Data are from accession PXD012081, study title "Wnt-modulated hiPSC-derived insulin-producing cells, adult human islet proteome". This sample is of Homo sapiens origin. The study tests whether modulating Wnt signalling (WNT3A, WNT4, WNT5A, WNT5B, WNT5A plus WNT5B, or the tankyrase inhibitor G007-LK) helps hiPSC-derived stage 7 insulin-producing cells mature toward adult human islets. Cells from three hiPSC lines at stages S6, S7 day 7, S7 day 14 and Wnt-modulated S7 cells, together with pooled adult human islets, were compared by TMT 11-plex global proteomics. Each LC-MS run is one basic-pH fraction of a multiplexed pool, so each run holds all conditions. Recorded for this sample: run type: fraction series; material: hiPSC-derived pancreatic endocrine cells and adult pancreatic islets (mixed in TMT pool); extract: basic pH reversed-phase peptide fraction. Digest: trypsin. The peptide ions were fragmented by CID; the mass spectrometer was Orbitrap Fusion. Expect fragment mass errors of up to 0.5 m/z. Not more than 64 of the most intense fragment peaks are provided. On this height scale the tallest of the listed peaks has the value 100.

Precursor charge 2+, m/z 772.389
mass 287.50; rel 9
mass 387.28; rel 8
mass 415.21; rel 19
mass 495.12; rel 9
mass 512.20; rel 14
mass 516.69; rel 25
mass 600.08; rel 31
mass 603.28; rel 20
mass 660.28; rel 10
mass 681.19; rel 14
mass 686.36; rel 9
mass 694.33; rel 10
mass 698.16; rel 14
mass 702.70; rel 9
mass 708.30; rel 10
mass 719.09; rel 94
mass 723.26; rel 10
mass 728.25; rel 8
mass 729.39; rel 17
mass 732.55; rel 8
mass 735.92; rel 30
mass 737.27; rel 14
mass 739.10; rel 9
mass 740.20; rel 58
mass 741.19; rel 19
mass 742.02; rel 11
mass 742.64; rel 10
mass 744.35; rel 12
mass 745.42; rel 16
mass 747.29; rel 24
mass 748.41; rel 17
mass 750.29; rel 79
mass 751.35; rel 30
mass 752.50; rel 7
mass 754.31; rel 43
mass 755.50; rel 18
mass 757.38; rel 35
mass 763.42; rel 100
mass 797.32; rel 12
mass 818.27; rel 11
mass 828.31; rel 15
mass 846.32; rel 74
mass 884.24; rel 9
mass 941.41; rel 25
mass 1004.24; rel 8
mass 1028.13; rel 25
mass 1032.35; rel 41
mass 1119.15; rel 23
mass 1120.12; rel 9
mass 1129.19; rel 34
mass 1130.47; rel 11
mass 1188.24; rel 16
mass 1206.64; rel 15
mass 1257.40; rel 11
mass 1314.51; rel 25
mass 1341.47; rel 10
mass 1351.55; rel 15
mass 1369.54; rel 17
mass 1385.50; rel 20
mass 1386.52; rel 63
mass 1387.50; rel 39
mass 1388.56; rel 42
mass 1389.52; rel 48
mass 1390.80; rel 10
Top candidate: (+229.16)-GQTSGSVWSSYR (almost certain)
Modifications: a TMT 6/10/11-plex tag on the N-terminus; Elemental formula: C64[13C]4H103N18[15N]O22; Calculated mass: 1542.7630 Da; Bond coverage: 10 of 11; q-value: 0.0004; Stretches of unproven order: none
Peak labels: {"512.20": "y4", "698.16": "y5", "797.32": "y6", "884.24": "y7", "941.41": "y8", "1028.13": "y9", "1129.19": "y10", "1257.40": "y11", "415.21": "b2", "603.28": "b4", "660.28": "b5", "747.29": "b6", "846.32": "b7", "1032.35": "b8", "1206.64": "b10", "1369.54": "b11", "495.12": "y4-NH3", "681.19": "y5-NH3", "729.39": "b6-H2O", "828.31": "b7-H2O", "1351.55": "b11-H2O", "387.28": "a2", "1004.24": "a8", "763.42": "p-H2O²⁺"}